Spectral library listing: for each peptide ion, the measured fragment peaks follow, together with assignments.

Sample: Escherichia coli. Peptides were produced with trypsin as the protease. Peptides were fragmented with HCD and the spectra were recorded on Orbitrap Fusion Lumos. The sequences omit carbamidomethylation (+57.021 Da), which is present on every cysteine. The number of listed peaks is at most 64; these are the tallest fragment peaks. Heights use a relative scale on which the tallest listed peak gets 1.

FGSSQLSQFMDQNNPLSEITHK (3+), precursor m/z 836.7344
[177.103,0.08] <a2>
[183.150,0.06]
[205.098,0.24] <b2>
[216.099,0.14] <int. SQ>
[239.115,0.05] <int. TH>
[266.162,0.05] <y2-H2O>
[284.173,0.14] <y2>
[292.130,0.14] <b3>
[361.152,0.09] <b4-H2O>
[363.168,0.07] <int. SQF>
[385.221,0.21] <y3>
[396.190,0.05]
[462.764,0.28] <y8 2+>
[472.184,0.09] <int. DQNN>
[489.212,0.08] <b5-H2O>
[498.306,0.11] <y4>
[507.222,0.15] <b5>
[519.785,0.07] <y9 2+>
[585.270,0.05]
[602.296,0.09] <b6-H2O>
[620.307,0.20] <b6>
[627.349,0.12] <y5>
[632.324,0.06] <y11-NH3 2+>
[640.837,0.09] <y11 2+>
[689.329,0.05] <b7-H2O>
[698.350,0.12] <y12 2+>
[707.339,0.05] <b7>
[714.382,0.36] <y6>
[750.291,0.05]
[763.036,0.06]
[763.871,0.11] <y13 2+>
[768.706,0.06] <y20 3+>
[792.845,0.09]
[817.388,0.07] <b8-H2O>
[824.729,0.09]
[825.062,0.14]
[827.466,0.12] <y7>
[828.893,0.09] <y14-NH3 2+>
[830.733,0.26] <p-H2O 3+>
[831.066,0.59] <p-NH3 3+>
[892.925,0.08] <y15-NH3 2+>
[901.434,0.11] <y15 2+>
[906.508,0.07] <y8-H2O>
[924.519,1.00] <y8>
[936.439,0.10] <y16-NH3 2+>
[944.951,0.72] <y16 2+>
[964.457,0.05] <b9-H2O>
[982.467,0.12] <b9>
[992.982,0.08] <y17-NH3 2+>
[1001.493,0.46] <y17 2+>
[1038.562,0.22] <y9>
[1057.011,0.10] <y18-NH3 2+>
[1065.522,0.16] <y18 2+>
[1109.038,0.18] <y19 2+>
[1113.509,0.07] <b10>
[1152.552,0.15] <y20 2+>
[1152.607,0.15] <y10>
[1181.064,0.16] <y21 2+>
[1228.535,0.09] <b11>
[1263.639,0.07] <y11-NH3>
[1280.664,0.07] <y11>
[1395.691,0.14] <y12>
[1526.732,0.06] <y13>
[1584.681,0.06] <b14>
Probability: 99%

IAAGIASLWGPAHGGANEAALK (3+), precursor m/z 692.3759
[157.134,0.22] <a2>
[159.092,0.03] <imm. W>
[178.285,0.04]
[178.290,0.05]
[185.129,0.37] <b2>
[200.104,0.02] <int. AAG>
[242.151,0.07] <int. AGI>
[242.187,0.03] <y2-H2O>
[254.151,0.02]
[256.167,0.09] <b3>
[260.198,0.03] <y2>
[268.167,0.02]
[285.193,0.08] <a4>
[313.188,0.27] <b4>
[331.236,0.03] <y3>
[355.236,0.04]
[356.231,0.02]
[372.226,0.02]
[381.251,0.02]
[384.226,0.06]
[398.278,0.13] <a5>
[402.273,0.02] <y4>
[424.257,0.02]
[426.273,0.17] <b5>
[469.315,0.03] <a6>
[484.254,0.04] <y10 2+>
[495.295,0.04]
[497.311,0.07] <b6>
[566.332,0.03] <b7-H2O>
[568.299,0.19] <y12 2+>
[584.343,0.02] <b7>
[596.810,0.28] <y13 2+>
[631.002,0.09] <y20 3+>
[631.336,0.11] <y20 3+ iso1>
[654.680,0.02] <y21 3+>
[655.015,0.03] <y21 3+ iso1>
[679.417,0.02] <b8-H2O>
[686.373,0.03] <p-H2O 3+>
[686.706,0.08] <p-NH3 3+>
[689.850,0.36] <y14 2+>
[697.427,0.04] <b8>
[746.392,0.14] <y15 2+>
[789.908,0.40] <y16 2+>
[816.922,0.03]
[825.427,1.00] <y17 2+>
[830.440,0.12] <y9>
[831.739,0.03]
[881.969,0.12] <y18 2+>
[883.507,0.03] <b9>
[886.093,0.02]
[910.480,0.34] <y19 2+>
[933.420,0.02]
[937.495,0.02]
[940.529,0.04] <b10>
[945.998,0.65] <y20 2+>
[946.500,0.84] <y20 2+ iso1>
[967.499,0.05] <y10>
[981.517,0.21] <y21 2+>
[1135.589,0.09] <y12>
[1192.611,0.16] <y13>
[1319.617,0.02]
[1320.621,0.02]
[1378.691,0.08] <y14>
[1390.654,0.02]
Probability: 99%

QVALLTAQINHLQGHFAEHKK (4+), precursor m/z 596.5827
[157.134,0.04] <int. AL-CO>
[178.288,0.02]
[182.130,0.03]
[183.114,0.06]
[185.129,0.03] <int. AL>
[199.181,0.02]
[200.140,0.10] <a2>
[210.125,0.02] <b2-H2O>
[211.109,0.01] <b2-NH3>
[215.140,0.02] <int. LT>
[228.135,0.06] <b2>
[275.209,0.02] <y2>
[281.162,0.01] <b3-H2O>
[282.146,0.03] <b3-NH3>
[299.173,0.02] <b3>
[317.191,0.02]
[367.236,0.05]
[394.246,0.02] <b4-H2O>
[395.231,0.09] <b4-NH3>
[412.269,0.01] <y3>
[507.331,0.02] <b5-H2O>
[508.315,0.03] <b5-NH3>
[522.293,0.01]
[540.052,0.02]
[555.805,0.02]
[557.296,0.02]
[562.968,0.02] <y14 3+>
[586.648,0.06] <y15 3+>
[587.578,0.04]
[587.827,0.08]
[588.076,0.07]
[592.080,0.63] <p-H2O 4+>
[592.331,1.00] <p-NH3 4+>
[608.379,0.01] <b6-H2O>
[612.349,0.03] <y5>
[614.326,0.02]
[620.330,0.26] <y16 3+>
[652.021,0.04]
[658.025,0.30] <b18 3+>
[666.355,0.03] <y11 2+>
[689.716,0.01]
[695.720,0.05] <y18 3+>
[696.054,0.08] <y18 3+ iso1>
[713.396,0.01]
[713.730,0.02]
[719.399,0.15] <y19 3+>
[723.377,0.06] <y12 2+>
[740.403,0.02]
[752.754,0.01]
[759.418,0.03] <y6>
[779.919,0.07] <y13 2+>
[789.432,0.02]
[789.766,0.04]
[807.476,0.02] <b8-H2O>
[835.437,0.03] <y14-NH3 2+>
[843.948,0.05] <y14 2+>
[856.938,0.01]
[879.466,0.08] <y15 2+>
[913.980,0.01]
[921.481,0.02] <y16-NH3 2+>
[929.990,0.10] <y16 2+>
[953.498,0.01] <y8>
[978.025,0.01]
[986.533,0.04] <b18 2+>
Probability: 99%